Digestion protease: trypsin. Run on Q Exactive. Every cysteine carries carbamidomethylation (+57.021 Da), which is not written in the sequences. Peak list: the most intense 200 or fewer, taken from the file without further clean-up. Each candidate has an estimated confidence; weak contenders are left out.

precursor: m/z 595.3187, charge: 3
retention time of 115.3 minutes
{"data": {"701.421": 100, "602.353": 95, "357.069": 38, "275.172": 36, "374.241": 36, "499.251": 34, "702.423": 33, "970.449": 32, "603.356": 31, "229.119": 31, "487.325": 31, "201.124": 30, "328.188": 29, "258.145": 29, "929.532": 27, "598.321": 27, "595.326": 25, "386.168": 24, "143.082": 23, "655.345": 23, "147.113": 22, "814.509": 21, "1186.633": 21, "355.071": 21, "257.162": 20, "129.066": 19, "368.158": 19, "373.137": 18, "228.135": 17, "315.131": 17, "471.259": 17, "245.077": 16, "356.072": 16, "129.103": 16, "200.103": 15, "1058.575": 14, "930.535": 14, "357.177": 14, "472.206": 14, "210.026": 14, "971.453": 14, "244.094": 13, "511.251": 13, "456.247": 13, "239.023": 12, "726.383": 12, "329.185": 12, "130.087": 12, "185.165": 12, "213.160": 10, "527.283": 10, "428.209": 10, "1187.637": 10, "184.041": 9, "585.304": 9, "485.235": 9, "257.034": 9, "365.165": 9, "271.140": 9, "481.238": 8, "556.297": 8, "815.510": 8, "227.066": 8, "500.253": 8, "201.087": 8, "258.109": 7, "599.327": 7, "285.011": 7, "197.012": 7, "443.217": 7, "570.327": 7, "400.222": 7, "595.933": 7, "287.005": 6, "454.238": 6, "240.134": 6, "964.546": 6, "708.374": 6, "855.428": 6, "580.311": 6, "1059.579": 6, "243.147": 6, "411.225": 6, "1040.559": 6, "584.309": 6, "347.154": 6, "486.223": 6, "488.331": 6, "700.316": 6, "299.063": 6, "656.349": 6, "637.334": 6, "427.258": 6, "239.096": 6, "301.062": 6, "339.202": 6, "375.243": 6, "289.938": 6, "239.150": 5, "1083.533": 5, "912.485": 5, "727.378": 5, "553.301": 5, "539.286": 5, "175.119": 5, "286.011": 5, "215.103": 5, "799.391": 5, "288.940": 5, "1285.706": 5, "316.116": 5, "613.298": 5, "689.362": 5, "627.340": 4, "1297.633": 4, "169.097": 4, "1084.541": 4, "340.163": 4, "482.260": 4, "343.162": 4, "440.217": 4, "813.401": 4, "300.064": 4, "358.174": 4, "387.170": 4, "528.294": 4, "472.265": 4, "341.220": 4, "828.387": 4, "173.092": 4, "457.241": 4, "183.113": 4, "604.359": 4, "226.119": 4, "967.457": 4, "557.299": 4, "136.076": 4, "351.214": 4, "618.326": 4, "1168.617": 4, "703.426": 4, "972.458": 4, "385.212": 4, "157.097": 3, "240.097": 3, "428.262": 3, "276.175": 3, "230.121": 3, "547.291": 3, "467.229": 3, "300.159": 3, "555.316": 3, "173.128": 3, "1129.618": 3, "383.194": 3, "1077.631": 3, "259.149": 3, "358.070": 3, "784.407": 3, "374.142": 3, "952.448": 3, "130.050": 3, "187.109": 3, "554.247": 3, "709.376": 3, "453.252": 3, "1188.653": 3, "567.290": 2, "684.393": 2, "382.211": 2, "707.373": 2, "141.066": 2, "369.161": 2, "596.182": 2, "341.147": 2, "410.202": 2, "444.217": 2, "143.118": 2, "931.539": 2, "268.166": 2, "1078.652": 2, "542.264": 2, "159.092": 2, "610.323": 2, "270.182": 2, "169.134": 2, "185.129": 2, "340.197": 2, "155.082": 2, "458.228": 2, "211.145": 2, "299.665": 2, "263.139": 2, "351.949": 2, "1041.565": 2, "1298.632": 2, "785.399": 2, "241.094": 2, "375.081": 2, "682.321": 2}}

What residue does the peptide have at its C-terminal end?
Lysine (K)

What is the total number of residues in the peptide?
Number of residues: 18.

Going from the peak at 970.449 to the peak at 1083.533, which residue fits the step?
Delta = 113.084; match: leucine or isoleucine (L/I) (residue mass 113.084).

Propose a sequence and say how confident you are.
AAGADIVGAEDLVDIVQK
P(correct): 0.99

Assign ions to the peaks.
147.11  y1
275.17  y2
374.24  y3
487.33  y4
602.35  y5
701.42  y6
351.21  y6++
814.51  y7
929.53  y8
1058.58  y9
1129.62  y10
1186.63  y11
1285.71  y12
143.08  b2
200.10  b3
271.14  b4
386.17  b5
499.25  b6
598.32  b7
655.35  b8
726.38  b9
855.43  b10
970.45  b11
1083.53  b12
1297.63  b14
129.10  y1-H2O
130.09  y1-NH3
257.16  y2-H2O
258.15  y2-NH3
684.39  y6-NH3
1040.56  y9-H2O
1168.62  y11-H2O
585.30  y11-NH3++
368.16  b5-H2O
481.24  b6-H2O
580.31  b7-H2O
637.33  b8-H2O
708.37  b9-H2O
952.45  b11-H2O
243.15  a4
358.17  a5
471.26  a6
570.33  a7
129.07  int AG
157.10  int VG
173.09  int AE-CO
185.17  int IV-CO
187.11  int VD-CO
201.09  int AE
201.12  int DI-CO
213.16  int IV
215.10  int VD
227.07  int ED-H2O
228.14  int VQ
229.12  int DI
240.10  int GAE-H2O
244.09  int GAD
245.08  int ED
258.11  int GAE
270.18  int IVG
315.13  int AGAD
316.12  int AED
328.19  int DIV
341.22  int IVQ
357.18  int GADI
373.14  int GAED
385.21  int DIVG
427.26  int VDIV
443.22  int DLVD
456.25  int DIVQ
230.12  int DI M+1
259.15  y2-NH3 M+1
276.18  y2 M+1
369.16  b5-H2O M+1
374.14  int GAED M+1
375.24  y3 M+1
387.17  b5 M+1
428.26  int VDIV M+1
444.22  int DLVD M+1
472.27  a6 M+1
488.33  y4 M+1
500.25  b6 M+1
599.33  b7 M+1
603.36  y5 M+1
604.36  y5 M+2
656.35  b8 M+1
702.42  y6 M+1
703.43  y6 M+2
709.38  b9-H2O M+1
815.51  y7 M+1
930.54  y8 M+1
931.54  y8 M+2
971.45  b11 M+1
972.46  b11 M+2
1041.57  y9-H2O M+1
1059.58  y9 M+1
1084.54  b12 M+1
1187.64  y11 M+1
1298.63  b14 M+1